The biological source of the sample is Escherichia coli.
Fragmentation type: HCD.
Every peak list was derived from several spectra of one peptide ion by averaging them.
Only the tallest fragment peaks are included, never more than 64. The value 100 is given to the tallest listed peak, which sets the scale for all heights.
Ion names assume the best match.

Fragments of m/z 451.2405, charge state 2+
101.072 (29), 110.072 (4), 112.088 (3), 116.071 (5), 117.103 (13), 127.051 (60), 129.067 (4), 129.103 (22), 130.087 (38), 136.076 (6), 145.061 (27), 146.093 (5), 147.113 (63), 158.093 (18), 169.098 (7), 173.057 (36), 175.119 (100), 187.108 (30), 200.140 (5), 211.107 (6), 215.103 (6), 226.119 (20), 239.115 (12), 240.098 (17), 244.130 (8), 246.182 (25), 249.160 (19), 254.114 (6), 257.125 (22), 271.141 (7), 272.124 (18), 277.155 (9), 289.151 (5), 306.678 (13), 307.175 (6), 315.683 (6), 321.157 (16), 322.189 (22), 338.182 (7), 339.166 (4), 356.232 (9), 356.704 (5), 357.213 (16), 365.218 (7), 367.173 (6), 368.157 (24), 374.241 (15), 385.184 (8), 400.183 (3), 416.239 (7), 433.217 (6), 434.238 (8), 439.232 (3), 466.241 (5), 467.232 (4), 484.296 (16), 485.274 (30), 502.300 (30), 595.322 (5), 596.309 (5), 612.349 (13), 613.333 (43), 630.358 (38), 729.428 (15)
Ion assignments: {"147.11": "y1", "246.18": "y2", "374.24": "y3", "502.30": "y4", "630.36": "y5", "315.68": "y5(2+)", "729.43": "y6", "365.22": "y6(2+)", "173.06": "b2", "272.12": "b3", "400.18": "b4", "129.10": "y1-H2O", "130.09": "y1-NH3", "356.23": "y3-H2O", "357.21": "y3-NH3", "484.30": "y4-H2O", "485.27": "y4-NH3", "613.33": "y5-NH3", "356.70": "y6-NH3(2+)", "254.11": "b3-H2O", "145.06": "a2", "244.13": "a3", "187.11": "int. DV-CO", "215.10": "int. DV", "257.13": "int. QQ", "385.18": "int. QQQ", "101.07": "Imm-Q"}
Call: GDVQQQVK (0.99)
Molecular formula: C37H64N12O14
Theoretical neutral mass: 900.4665 Da
Share of listed intensity explained: 54%
Taxon: Escherichia coli
Stretches of unproven order: G1-D2